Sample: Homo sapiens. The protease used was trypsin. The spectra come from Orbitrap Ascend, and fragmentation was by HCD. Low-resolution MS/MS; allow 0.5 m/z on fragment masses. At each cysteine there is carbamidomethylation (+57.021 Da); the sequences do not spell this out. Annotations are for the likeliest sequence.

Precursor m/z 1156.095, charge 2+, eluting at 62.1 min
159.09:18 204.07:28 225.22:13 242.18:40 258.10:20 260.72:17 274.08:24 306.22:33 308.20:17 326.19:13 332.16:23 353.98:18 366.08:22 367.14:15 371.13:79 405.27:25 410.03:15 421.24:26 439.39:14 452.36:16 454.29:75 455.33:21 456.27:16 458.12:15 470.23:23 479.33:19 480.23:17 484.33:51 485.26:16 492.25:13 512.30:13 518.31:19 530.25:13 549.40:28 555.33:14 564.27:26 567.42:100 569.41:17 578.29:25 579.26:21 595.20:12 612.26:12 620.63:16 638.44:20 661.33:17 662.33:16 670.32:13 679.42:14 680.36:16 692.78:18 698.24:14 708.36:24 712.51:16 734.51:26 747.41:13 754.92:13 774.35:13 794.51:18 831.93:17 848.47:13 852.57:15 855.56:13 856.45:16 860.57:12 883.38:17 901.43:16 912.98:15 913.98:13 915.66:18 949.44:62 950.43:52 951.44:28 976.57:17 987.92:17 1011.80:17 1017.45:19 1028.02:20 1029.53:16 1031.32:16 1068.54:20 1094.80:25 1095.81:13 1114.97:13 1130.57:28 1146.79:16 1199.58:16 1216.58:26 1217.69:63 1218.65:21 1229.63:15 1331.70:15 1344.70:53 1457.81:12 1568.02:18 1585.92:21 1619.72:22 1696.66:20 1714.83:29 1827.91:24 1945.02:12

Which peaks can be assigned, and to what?
  225.22 b2-17
  242.18 b2
  371.13 b3
  484.33 b4
  485.26 b4 iso1
  549.40 y4
  569.41 a5
  708.36 b6-18
  712.51 y5
  949.44 b8-18
  1029.53 y8
  1130.57 y9
  1229.63 y10
  1344.70 y11
  1457.81 y12
  1585.92 y13
  1714.83 y14
  1827.91 y15

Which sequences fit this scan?
IQEIIEQLDVTTSEYEK[Label:13C(6)15N(2)]EK[Label:13C(6)15N(2)]
Estimated probability: 99%

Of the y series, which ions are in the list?
y4, y5, y8, y9, y10, y11, y12, y13, y14 and y15.

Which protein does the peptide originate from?
60 kDa heat shock protein, mitochondrial (HSPD1, P10809), residues 371 to 389.